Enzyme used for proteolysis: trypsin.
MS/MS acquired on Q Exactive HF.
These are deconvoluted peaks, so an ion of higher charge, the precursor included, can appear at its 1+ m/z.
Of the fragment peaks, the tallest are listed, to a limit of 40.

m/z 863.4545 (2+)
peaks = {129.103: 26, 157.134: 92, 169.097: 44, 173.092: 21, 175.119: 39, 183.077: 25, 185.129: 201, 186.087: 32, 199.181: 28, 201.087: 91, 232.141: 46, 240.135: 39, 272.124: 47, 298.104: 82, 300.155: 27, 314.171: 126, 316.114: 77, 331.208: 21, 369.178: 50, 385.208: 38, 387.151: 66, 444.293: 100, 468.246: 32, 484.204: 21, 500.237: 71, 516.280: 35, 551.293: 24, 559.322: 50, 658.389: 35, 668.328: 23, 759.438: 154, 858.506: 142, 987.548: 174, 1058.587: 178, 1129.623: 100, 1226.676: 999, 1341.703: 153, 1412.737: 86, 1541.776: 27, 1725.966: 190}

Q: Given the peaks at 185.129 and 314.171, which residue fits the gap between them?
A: Delta = 129.042; match: glutamate (E) (residue mass 129.043).

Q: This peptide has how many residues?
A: It has 17 residues.

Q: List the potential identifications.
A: {"LAEADPAAEVTVDLVGR": "99%"}

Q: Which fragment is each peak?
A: y1 (175.119), y2 (232.141), y3 (331.208), y4 (444.293), y5 (559.322), y6 (658.389), y7 (759.438), y8 (858.506), y9 (987.548), y10 (1058.587), y11 (1129.623), y12 (1226.676), y13 (1341.703), y14 (1412.737), y15 (1541.776), b2 (185.129), b3 (314.171), b4 (385.208), b5 (500.237), b7 (668.328), a2 (157.134), internal-PA (169.097), internal-AE-CO (173.092), internal-AE-H2O (183.077), internal-AE (201.087), internal-PAA (240.135), internal-AEA (272.124), internal-EAD-H2O (298.104), internal-AEV (300.155), internal-EAD (316.114), internal-PAAE (369.178), internal-AEAD (387.151), internal-PAAEV (468.246)

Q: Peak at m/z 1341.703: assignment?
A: m/z: 1341.703 | Ion: y13 | Description: the last 13 residues (DPAAEVTVDLVGR), charge 1+

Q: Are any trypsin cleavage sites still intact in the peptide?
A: None were missed.